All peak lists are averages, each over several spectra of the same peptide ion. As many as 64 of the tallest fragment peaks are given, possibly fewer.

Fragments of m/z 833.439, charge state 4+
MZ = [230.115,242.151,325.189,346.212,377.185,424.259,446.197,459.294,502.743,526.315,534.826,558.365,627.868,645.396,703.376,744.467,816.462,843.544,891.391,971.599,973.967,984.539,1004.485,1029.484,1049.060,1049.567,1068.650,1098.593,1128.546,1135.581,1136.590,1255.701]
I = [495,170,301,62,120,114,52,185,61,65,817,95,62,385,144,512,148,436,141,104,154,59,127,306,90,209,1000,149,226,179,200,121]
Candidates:
- TQFTGDTASLLVEN(+0.98)GRGNTLWPQVVSVLQAK: favoured
- TQFTGDTASLLVENGRGN(+0.98)TLWPQVVSVLQAK: outside chance
Same sequence; the site is what is uncertain.
Protein: Outer membrane protein assembly factor BamC (bamC, P0A903)
Location: 97-127
Fragment ions, taking the likeliest candidate: 230.115 = b2, 242.151 = internal LQ, 325.189 = internal PQV, 346.212 = y3, 377.185 = b3, 424.259 = internal PQVV, 459.294 = y4, 526.315 = y10-NH3^2, 534.826 = y10^2, 558.365 = y5, 627.868 = y11^2, 645.396 = y6, 744.467 = y7, 843.544 = y8, 891.391 = b9-H2O, 971.599 = y9, 973.967 = b19-NH3^2, 984.539 = y18^2, 1004.485 = b10-H2O, 1049.060 = y19^2, 1049.567 = y19^2+i, 1068.650 = y10, 1098.593 = y20^2, 1135.581 = b11, 1136.590 = b11+i

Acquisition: The sample under study is from Escherichia coli. Peptides were fragmented with HCD.